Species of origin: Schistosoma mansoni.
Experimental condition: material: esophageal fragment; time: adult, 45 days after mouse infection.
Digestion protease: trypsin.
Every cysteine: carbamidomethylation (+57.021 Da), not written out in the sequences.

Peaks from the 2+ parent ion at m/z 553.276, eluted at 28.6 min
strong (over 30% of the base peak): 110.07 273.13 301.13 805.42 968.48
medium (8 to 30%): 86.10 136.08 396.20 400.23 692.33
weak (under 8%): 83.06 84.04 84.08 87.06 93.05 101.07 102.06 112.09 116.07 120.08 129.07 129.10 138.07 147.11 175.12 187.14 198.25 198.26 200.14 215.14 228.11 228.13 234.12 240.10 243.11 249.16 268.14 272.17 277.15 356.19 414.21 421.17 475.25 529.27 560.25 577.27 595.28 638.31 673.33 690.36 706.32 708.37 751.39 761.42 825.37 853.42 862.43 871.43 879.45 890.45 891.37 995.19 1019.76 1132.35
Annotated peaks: Imm-E-H2O (84.04); Imm-L/I (86.10); Imm-Q (101.07); Imm-E (102.06); Imm-H (110.07); Imm-R-NH3 (112.09); y1 (116.07); Imm-Y (136.08); int. YL-CO (249.16); y2 (272.17); a2 (273.13); int. YL (277.15); b2 (301.13); b3-H2O (396.20); y3 (400.23); b3 (414.21); int. YEQ (421.17); y4 (529.27); b4 (577.27); y5 (692.33); b5 (706.32); y6 (805.42); y7 (968.48)
Assignment: HYLYEQRP (almost certain)
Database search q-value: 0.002
Source protein: Secreted protein (A0A5K4F7S3)
Position in protein: 70-77
Species: Schistosoma mansoni
Termini: one end was not made by the enzyme
Order taken from the database: none